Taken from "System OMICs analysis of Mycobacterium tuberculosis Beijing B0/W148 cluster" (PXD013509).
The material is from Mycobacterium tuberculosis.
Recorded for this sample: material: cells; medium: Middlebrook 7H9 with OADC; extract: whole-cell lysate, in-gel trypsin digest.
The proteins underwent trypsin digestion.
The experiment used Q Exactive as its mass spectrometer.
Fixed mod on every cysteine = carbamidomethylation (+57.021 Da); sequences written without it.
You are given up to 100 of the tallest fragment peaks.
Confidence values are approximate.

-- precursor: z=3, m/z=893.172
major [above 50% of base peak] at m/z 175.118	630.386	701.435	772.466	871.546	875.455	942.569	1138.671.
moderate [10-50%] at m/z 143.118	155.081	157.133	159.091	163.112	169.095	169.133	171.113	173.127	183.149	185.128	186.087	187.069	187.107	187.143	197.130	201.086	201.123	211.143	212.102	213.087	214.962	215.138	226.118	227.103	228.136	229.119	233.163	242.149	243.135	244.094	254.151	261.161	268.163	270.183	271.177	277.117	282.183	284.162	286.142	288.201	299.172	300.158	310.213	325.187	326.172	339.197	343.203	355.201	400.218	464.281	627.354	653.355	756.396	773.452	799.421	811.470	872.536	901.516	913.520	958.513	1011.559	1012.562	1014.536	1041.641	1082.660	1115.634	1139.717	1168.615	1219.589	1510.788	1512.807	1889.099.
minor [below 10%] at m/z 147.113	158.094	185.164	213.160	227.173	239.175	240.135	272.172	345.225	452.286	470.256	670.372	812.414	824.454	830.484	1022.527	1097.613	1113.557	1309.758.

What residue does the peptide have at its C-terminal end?
R, arginine.

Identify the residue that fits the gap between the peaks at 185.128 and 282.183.
They sit 97.055 apart, and that matches proline (P) (residue mass 97.053).

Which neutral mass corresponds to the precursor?
Result 2676.494 Da; calc: (m/z − 1.00728) × 3.

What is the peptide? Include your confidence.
{"LAPLGPVYQAGTLSGNPVAVAAGLATLR": "99%"}

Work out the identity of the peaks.
a2: 157.133
y1-NH3: 158.094
y1: 175.118
b2: 185.128
int. AVA: 242.149
int. GPV: 254.151
int. PLG: 268.163
int. VAV: 270.183
y2-NH3: 271.177
b3: 282.183
y2: 288.201
int. VAAG: 299.172
b5: 452.286
y6: 630.386
y7: 701.435
y8: 772.466
b8: 811.470
y9: 871.546
y10: 942.569
y11: 1041.641
b12: 1168.615
y14: 1309.758

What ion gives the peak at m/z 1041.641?
The ion y11 accounts for m/z 1041.641: the last 11 residues (VAVAAGLATLR), charge 1+.